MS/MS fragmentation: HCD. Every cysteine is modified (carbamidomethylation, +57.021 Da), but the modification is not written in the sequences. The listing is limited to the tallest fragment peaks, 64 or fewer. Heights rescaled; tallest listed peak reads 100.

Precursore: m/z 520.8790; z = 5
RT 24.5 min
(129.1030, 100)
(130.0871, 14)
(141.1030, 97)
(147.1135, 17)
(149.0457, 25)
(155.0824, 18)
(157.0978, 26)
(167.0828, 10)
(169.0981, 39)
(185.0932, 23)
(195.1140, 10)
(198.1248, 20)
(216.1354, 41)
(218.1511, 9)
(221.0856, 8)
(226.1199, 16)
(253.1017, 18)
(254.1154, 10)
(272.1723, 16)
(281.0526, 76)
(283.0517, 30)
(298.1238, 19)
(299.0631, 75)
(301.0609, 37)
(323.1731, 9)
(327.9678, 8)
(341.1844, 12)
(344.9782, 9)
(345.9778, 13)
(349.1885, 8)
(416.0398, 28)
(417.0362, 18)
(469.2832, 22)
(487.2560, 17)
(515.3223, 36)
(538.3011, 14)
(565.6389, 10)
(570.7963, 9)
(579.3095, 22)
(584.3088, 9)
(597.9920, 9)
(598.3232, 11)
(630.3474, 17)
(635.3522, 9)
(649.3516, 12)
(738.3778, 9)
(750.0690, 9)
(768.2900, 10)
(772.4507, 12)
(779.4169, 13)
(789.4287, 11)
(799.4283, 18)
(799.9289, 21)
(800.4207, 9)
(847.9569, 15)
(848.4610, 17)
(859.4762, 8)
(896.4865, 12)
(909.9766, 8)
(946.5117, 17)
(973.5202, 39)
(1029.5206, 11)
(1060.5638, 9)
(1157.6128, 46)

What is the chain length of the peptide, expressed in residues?
Residues: 25.

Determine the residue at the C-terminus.
Lysine (K)

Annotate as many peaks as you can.
mz,ion
129.1030,y1-H2O
141.1030,a2
1157.6128,y10
169.0981,b2
973.5202,y18^2
579.3095,y10^2
469.2832,y4
799.9289,y14^2 M+1
799.4283,y14^2
487.2560,int. PSSSK
848.4610,y15^2 M+1
946.5117,y8
147.1135,y1
847.9569,y15^2
130.0871,y1-NH3
538.3011,int. PPQSK
772.4507,y6
896.4865,y16^2
649.3516,y18^3
598.3232,y16^3 M+1
565.6389,y15^3
635.3522,int. PPPQSK
584.3088,int. PPSSSK
750.0690,y21^3
323.1731,int. PPQ
1060.5638,y9
597.9920,y16^3
570.7963,y10-NH3^2
859.4762,y7
349.1885,int. PGPP

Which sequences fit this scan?
APPSSSKPGPPPQSKPNSSFRPPQK
ID confidence: 0.99

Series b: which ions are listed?
b2.

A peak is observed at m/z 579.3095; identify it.
The m/z 579.3095 peak is y10^2, meaning the last 10 residues (PNSSFRPPQK), charge 2+.

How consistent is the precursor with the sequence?
The deviation from the calculated m/z of 520.8774 is +3.0 ppm.

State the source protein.
Serine/threonine-protein kinase PAK 6 (PAK6, Q9NQU5), residues 272 to 296.